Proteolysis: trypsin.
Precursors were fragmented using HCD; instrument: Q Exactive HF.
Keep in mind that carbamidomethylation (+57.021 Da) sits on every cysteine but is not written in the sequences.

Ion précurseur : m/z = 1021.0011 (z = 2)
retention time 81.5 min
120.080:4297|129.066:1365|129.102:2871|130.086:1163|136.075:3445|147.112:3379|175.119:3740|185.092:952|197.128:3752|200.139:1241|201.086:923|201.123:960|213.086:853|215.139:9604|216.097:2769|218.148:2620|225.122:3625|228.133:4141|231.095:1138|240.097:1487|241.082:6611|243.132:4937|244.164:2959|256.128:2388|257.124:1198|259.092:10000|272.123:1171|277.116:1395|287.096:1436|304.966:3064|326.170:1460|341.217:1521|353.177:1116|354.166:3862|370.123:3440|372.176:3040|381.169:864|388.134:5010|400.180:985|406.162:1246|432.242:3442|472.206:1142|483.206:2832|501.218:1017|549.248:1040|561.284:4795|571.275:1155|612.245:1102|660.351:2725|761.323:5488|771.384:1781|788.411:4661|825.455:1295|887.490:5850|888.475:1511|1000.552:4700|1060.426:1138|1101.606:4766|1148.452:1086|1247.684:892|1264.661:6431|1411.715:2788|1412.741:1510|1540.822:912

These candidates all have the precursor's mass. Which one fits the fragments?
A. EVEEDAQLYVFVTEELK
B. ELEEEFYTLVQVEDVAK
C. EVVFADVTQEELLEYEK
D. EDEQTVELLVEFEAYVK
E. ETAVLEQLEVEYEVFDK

B, peptide ELEEEFYTLVQVEDVAK. Counting the matched b and y ions gives 1 for A, 12 for B, 1 for C, 1 for D and 3 for E.

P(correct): 99%
Assignments:
120.080 → imm. F
129.102 → y1-H2O+
130.086 → y1-NH3+
136.075 → imm. Y
147.112 → y1+
200.139 → y2-H2O+
201.123 → y2-NH3+
215.139 → a2+
218.148 → y2+
225.122 → b2-H2O+
228.133 → int(VQ)
231.095 → int(EE-CO)
241.082 → int(EE-H2O)
243.132 → b2+
259.092 → int(EE)
277.116 → int(EF)
341.217 → int(LVQ)
354.166 → b3-H2O+
370.123 → int(EEE-H2O)
372.176 → b3+
388.134 → int(EEE)
432.242 → y4+
483.206 → b4-H2O+
501.218 → b4+
561.284 → y5+
612.245 → b5-H2O+
660.351 → y6+
771.384 → y7-NH3+
788.411 → y7+
1000.552 → y9+
1101.606 → y10+
1264.661 → y11+